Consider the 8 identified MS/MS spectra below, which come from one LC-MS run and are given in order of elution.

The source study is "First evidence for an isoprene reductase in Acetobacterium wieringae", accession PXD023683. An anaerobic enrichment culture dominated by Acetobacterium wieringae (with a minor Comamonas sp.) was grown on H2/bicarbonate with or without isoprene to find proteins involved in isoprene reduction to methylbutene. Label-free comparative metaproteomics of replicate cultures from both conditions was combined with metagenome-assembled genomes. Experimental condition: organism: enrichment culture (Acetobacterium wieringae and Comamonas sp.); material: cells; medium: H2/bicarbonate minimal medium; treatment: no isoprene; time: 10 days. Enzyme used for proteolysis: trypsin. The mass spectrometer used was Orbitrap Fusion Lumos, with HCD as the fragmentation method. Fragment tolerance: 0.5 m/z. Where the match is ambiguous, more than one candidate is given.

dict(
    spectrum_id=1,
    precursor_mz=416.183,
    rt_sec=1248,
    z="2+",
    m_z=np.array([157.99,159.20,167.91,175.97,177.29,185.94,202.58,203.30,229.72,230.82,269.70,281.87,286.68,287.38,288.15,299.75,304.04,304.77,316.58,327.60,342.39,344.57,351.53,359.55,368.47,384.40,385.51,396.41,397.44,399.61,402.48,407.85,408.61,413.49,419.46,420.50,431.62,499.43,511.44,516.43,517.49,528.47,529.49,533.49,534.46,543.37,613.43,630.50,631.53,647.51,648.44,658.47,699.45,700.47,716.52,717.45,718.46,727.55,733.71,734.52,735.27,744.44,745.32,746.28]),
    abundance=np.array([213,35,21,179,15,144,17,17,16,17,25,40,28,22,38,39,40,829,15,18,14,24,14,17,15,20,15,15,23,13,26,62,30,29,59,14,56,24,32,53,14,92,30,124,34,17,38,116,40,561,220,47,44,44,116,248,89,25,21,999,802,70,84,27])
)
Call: PSNNDER
Probability: 98%
Next best: none
Calculated monoisotopic mass: 830.3519 Da
Observed mass: 830.351 Da
Annotated peaks: y2-NH3+ (287.38); b4+ (413.49); y3+ (419.46); y3+ 13C (420.50); b5-NH3+ (511.44); y4-NH3+ (516.43); y4-NH3+ 13C (517.49); b5+ (528.47); b5+ 13C (529.49); y4+ (533.49); y4+ 13C (534.46); y5-NH3+ (630.50); y5-NH3+ 13C (631.53); y5+ (647.51); y5+ 13C (648.44); y6-H2O+ (716.52); y6-NH3+ (717.45); y6-NH3+ 13C (718.46); y6+ (734.52)

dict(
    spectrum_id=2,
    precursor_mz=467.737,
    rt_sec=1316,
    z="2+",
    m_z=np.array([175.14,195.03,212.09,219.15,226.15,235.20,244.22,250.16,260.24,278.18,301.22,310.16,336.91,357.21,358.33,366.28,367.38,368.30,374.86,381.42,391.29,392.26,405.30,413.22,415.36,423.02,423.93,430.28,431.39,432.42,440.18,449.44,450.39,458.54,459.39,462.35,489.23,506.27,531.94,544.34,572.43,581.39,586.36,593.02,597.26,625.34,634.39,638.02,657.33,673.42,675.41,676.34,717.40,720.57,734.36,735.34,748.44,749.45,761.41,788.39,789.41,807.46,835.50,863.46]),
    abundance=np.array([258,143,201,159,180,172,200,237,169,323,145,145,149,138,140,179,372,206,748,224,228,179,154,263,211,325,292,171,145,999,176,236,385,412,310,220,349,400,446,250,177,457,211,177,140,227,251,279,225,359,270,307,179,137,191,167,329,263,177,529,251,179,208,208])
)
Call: AN[Deamidated]NKDLMK
Probability: 90%
Next best: ANN[Deamidated]KDLMK, probability 10%
Same sequence; the site is what is uncertain.
Calculated monoisotopic mass: 933.4590 Da
Observed mass: 933.459 Da
Annotated peaks (best match): y2+ (278.18); b3+ (301.22); y6++ (374.86); y3+ (391.29); y7++ (432.42); p-H2O++ (458.54); y4+ (506.27); b5+ (544.34); y5+ (634.39); b6+ (657.33); y6+ (748.44); b7+ (788.39); b7+ 13C (789.41); y7+ (863.46)

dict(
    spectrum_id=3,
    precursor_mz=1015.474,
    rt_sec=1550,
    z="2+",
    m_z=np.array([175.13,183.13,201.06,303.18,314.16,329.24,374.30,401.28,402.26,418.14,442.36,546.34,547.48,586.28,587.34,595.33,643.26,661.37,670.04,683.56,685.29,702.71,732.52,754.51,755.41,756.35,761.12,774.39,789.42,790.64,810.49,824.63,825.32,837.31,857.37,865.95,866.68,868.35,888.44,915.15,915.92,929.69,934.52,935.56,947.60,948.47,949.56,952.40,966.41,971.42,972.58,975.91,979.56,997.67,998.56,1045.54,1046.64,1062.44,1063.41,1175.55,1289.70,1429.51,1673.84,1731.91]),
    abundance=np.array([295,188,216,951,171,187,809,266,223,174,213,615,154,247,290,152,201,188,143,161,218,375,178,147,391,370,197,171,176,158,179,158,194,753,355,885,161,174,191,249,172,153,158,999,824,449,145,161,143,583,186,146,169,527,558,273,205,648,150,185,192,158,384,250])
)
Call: VTVGPGDDNIDGTGAN[Deamidated]KDQR
Probability: 98%
Next best: none
Calculated monoisotopic mass: 2028.9348 Da
Observed mass: 2028.933 Da
Annotated peaks: y1+ (175.13); b2-H2O+ (183.13); b2+ (201.06); y2+ (303.18); a4+ (329.24); y3-NH3+ (401.28); y3+ (418.14); y4+ (546.34); y4+ 13C (547.48); y5-H2O+ (643.26); y5+ (661.37); y13++ (702.71); y6+ (732.52); y7+ (789.42); y16++ or b9-H2O+ (837.31); y17++ (865.95); y9+ (947.60); y9+ 13C (948.47); y10-NH3+ (1045.54); y10-NH3+ 13C (1046.64); y10+ (1062.44); y10+ 13C (1063.41); y11+ (1175.55); y12+ (1289.70); y16+ (1673.84)

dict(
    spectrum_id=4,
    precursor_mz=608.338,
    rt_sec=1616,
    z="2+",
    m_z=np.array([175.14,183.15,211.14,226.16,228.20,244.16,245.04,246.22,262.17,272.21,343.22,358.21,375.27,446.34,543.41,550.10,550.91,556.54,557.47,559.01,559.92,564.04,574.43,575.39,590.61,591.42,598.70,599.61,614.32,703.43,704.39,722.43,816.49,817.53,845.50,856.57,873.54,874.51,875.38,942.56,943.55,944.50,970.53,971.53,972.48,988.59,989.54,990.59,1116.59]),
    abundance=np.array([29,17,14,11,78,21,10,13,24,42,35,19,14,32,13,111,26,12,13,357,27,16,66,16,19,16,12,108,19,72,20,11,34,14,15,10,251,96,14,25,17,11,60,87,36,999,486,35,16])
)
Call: VKN[Deamidated]GLEQAISR
Probability: 99%
Next best: none
Calculated monoisotopic mass: 1214.6619 Da
Observed mass: 1214.661 Da
Annotated peaks: y1+ (175.14); b2+ (228.20); y2-H2O+ (244.16); y2+ (262.17); b3+ (343.22); y3+ (375.27); y4+ (446.34); y10-H2O++ (550.10); y10++ (559.01); y5+ (574.43); y5+ 13C (575.39); p-H2O++ (599.61); y6+ (703.43); y6+ 13C (704.39); y7+ (816.49); y7+ 13C (817.53); y8+ (873.54); y8+ 13C (874.51); y9-H2O+ (970.53); y9-NH3+ (971.53); y9-NH3+ 13C (972.48); y9+ (988.59); y9+ 13C (989.54)

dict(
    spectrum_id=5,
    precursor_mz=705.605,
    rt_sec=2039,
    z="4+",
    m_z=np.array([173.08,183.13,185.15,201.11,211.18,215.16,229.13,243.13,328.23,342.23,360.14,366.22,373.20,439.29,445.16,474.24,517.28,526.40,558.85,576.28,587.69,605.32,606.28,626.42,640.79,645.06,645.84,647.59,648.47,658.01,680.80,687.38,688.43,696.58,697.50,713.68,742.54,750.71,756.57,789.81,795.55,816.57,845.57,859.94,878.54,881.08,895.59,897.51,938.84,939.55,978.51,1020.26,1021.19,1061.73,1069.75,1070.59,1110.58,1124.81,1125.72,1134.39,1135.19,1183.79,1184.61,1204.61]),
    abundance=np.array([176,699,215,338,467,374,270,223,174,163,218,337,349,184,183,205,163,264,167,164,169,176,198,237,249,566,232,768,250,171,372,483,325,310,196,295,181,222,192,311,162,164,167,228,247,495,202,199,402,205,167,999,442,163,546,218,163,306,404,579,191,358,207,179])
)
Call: LEPIVEVYDANNEKVTYVHMTPEK at M+1
Probability: 98%
Next best: none
Calculated monoisotopic mass: 2817.3895 Da
Observed mass: 2818.391 Da (M+1 peak)
Annotated peaks: a2+ (215.16); b2+ (243.13); y3+ (373.20); y4+ (474.24); y5+ (605.32); y18+++ (713.68); y6+ (742.54); y19+++ (756.57); y20+++ (789.81); y14++ (845.57); y15++ (881.08); y16++ (938.84); y17++ (1020.26); y18++ (1069.75); y19++ (1134.39); y20++ (1183.79); y10+ (1204.61)

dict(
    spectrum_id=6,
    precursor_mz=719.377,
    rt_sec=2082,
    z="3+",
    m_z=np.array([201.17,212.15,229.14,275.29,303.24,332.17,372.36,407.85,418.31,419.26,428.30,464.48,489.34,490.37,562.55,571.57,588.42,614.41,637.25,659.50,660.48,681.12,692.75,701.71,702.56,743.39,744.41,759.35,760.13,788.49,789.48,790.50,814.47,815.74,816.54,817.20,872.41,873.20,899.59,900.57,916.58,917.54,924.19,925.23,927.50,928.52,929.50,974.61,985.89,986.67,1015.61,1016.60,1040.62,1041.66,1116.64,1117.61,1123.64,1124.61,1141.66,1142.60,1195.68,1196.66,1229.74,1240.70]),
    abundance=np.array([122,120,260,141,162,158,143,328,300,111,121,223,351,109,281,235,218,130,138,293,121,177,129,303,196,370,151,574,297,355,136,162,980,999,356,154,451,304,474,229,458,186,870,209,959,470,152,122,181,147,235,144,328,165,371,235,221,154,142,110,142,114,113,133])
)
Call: RAEGEAEAIITVQEAVAN[Deamidated]GVK
Probability: 98%
Next best: none
Calculated monoisotopic mass: 2155.1121 Da
Observed mass: 2155.109 Da
Annotated peaks: y3+ (303.24); b7++ (372.36); b8++ (407.85); y4+ (418.31); y4+ 13C (419.26); b9++ (464.48); y5+ (489.34); y5+ 13C (490.37); b11-H2O++ (562.55); b11++ (571.57); y6+ (588.42); b6+ (614.41); y7+ (659.50); y7+ 13C (660.48); b7+ (743.39); b7+ 13C (744.41); y8+ (788.49); y8+ 13C (789.48); b8+ (814.47); y17++ (872.41); y9+ (916.58); y9+ 13C (917.54); b9+ or b18++ (927.50); y10+ (1015.61); y10+ 13C (1016.60); b10+ (1040.62); b10+ 13C (1041.66); y11+ (1116.64); y11+ 13C (1117.61); b11-H2O+ (1123.64); b11-H2O+ 13C (1124.61); b11+ (1141.66); b11+ 13C (1142.60); y12+ (1229.74); b12+ (1240.70)

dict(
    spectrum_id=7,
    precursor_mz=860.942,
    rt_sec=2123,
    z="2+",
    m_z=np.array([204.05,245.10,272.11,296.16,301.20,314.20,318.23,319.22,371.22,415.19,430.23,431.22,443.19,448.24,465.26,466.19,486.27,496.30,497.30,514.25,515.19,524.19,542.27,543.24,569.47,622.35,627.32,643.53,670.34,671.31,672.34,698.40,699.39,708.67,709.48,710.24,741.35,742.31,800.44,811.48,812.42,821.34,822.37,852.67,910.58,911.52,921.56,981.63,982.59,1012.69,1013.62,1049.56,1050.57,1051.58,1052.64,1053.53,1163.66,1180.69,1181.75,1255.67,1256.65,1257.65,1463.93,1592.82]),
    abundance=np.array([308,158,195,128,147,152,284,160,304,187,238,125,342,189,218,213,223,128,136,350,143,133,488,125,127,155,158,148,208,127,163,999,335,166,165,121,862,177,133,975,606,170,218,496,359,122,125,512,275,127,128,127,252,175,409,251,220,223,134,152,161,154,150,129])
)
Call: KEGDQIEVLSGVFN[Deamidated]GK
Probability: 95%
Next best: none
Calculated monoisotopic mass: 1719.8679 Da
Observed mass: 1719.869 Da
Annotated peaks: y2+ (204.05); y3-H2O+ (301.20); b4+ (430.23); y4-H2O+ (448.24); y4+ (466.19); y6+ (622.35); b6+ (671.31); b7+ (800.44); y8+ (822.37); y9+ (921.56); y10+ (1050.57); y10+ 13C (1051.58); y11+ (1163.66); b12+ (1255.67); y15+ (1592.82)

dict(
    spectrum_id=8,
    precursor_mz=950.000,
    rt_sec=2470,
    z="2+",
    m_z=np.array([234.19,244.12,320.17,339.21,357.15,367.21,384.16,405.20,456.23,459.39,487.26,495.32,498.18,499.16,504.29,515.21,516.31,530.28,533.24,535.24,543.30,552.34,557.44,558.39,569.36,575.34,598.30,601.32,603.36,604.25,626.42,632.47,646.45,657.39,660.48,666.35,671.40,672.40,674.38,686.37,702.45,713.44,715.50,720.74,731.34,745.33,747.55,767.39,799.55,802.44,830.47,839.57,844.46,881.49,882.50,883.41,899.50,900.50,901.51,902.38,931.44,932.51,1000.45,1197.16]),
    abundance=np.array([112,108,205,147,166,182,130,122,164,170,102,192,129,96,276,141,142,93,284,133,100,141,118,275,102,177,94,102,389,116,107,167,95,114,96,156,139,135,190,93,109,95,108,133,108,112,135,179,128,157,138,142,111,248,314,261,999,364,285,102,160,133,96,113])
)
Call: FGDLAVVAAGVPLGVQGNTN
Probability: 99%
Next best: none
Calculated monoisotopic mass: 1897.9898 Da
Observed mass: 1897.985 Da
Annotated peaks: y2+ (234.19); b3+ (320.17); y4+ (405.20); b5+ (504.29); y5-H2O+ (515.21); y5+ (533.24); a6+ (575.34); b6+ (603.36); b6+ 13C (604.25); y6+ (632.47); y7-H2O+ (671.40); a7+ (674.38); b7+ (702.45); y8+ (802.44); b9+ (844.46); y9-H2O+ (881.49); y9-NH3+ (882.50); y9+ (899.50); y9+ 13C (900.50)